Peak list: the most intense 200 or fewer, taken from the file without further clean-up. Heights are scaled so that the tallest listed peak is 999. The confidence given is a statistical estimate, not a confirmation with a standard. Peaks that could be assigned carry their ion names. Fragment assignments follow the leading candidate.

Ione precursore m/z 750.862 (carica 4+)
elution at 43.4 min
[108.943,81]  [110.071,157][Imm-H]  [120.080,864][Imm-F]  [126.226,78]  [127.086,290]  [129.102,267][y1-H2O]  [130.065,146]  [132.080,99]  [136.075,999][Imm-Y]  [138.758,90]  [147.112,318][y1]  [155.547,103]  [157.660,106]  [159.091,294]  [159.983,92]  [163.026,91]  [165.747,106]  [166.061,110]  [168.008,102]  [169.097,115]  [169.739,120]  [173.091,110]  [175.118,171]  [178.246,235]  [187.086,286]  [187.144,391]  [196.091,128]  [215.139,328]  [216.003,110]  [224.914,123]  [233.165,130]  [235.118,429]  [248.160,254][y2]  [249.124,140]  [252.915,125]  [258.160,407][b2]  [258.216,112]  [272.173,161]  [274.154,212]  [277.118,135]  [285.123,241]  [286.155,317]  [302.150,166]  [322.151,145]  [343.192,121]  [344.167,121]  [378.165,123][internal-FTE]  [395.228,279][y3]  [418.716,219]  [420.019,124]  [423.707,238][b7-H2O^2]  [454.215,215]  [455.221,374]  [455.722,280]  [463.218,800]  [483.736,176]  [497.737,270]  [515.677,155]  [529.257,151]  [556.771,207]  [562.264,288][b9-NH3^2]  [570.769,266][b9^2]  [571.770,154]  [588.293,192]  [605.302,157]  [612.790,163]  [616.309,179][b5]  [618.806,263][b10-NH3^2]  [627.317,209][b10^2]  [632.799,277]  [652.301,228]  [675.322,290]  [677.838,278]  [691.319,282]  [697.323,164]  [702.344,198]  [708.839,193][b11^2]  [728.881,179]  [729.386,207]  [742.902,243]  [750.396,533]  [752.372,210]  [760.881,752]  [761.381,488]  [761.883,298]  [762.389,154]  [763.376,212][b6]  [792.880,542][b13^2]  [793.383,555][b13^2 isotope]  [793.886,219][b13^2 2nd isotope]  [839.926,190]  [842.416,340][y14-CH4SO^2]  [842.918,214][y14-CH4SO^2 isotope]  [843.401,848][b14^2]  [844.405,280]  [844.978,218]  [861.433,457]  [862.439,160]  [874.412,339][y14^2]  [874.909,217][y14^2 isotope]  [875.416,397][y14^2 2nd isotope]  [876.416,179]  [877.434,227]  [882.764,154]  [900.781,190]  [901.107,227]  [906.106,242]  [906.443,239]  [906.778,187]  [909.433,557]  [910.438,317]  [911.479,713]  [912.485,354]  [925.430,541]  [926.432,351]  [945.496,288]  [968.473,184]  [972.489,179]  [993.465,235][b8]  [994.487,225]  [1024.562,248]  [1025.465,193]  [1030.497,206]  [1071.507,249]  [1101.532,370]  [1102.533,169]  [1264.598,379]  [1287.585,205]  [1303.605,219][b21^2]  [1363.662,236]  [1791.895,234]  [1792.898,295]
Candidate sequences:
1. TRDKDFTEFIYPATM[+15.9949]HQTM[+15.9949]LFFTK (0.99)
Mods: oxidation on M15 and oxidation on M19
Calculated monoisotopic mass: 2999.4198 Da
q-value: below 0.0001
Neutral mass: 2999.419 Da
Order not fixed by the main ion series: T1-R2, D3-D5, T7-E8, P12-A13, M15-F21

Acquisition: Species sampled: Prevotella intermedia ATCC 25611 = DSM 20706. Conditions of this sample: strain: ATCC 25611. Digestion protease: trypsin. The spectra were recorded on Orbitrap Fusion Lumos.